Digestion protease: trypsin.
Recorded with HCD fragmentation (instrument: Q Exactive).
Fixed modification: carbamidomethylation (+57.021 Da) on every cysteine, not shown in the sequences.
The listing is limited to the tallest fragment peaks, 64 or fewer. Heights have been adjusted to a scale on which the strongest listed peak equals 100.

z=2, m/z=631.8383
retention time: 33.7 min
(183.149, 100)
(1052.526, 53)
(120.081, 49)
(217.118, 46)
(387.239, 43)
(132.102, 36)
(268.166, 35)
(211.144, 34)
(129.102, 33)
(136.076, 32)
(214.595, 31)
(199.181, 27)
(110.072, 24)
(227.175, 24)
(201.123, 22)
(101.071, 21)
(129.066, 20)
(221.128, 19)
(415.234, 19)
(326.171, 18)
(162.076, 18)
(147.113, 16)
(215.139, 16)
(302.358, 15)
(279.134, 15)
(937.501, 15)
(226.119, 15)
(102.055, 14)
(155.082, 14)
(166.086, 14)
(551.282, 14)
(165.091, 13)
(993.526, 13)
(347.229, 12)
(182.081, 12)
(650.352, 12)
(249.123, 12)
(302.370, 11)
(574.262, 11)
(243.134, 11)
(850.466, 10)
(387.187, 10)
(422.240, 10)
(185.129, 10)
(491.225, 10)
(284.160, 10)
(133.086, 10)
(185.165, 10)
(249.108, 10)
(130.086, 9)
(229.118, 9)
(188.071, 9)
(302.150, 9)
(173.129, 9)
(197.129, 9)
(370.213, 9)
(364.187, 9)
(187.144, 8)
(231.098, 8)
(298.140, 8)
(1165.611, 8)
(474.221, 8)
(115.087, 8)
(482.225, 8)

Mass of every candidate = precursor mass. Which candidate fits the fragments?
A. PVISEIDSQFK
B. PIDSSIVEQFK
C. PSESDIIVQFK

B, that is, PIDSSIVEQFK. Totals of matched b and y ions: 4 for A, 10 for B and 3 for C.

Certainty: 99%
Annotation: y1 147.113; y3 422.240; y4 551.282; y5 650.352; y7 850.466; y8 937.501; y9 1052.526; y10 1165.611; b2 211.144; b3 326.171; y1-18 129.102; y1-17 130.086; b5-18 482.225; a2 183.149; immonium Q 101.071; immonium E 102.055; immonium F 120.081